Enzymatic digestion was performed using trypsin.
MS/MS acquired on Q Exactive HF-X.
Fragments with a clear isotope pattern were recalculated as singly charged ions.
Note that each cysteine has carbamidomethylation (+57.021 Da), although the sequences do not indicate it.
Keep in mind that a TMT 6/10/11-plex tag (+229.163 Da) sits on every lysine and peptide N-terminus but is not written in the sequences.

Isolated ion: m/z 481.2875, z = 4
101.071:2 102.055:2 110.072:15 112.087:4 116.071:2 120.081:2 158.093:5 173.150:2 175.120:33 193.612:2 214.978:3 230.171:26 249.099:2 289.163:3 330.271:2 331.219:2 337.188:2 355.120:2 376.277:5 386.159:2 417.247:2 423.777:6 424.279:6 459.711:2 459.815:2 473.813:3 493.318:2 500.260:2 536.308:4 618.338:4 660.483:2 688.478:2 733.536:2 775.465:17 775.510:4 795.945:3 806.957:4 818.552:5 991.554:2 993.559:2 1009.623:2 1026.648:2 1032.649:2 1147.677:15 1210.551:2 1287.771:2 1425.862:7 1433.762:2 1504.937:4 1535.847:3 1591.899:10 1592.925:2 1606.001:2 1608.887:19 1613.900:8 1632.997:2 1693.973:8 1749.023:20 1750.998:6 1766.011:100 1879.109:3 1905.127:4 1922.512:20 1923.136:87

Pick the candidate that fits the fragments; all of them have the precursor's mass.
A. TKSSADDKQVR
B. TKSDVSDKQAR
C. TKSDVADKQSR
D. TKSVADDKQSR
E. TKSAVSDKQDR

TKSAVSDKQDR (E). Compare the matched b and y ions: 5 for A, 5 for B, 5 for C, 5 for D and 10 for E.

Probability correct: 99%
Peaks accounted for:
- Q immonium, 101.071
- R-NH3 immonium, 112.087
- y1-NH3, 158.093
- y1, 175.120
- intact tag, 230.171
- b1, 331.219
- b4++, 423.777
- b4++ iso1, 424.279
- a2, 660.483
- b2, 688.478
- y4, 775.465
- b3, 775.510
- b6, 1032.649
- b7, 1147.677
- b8, 1504.937
- b9, 1632.997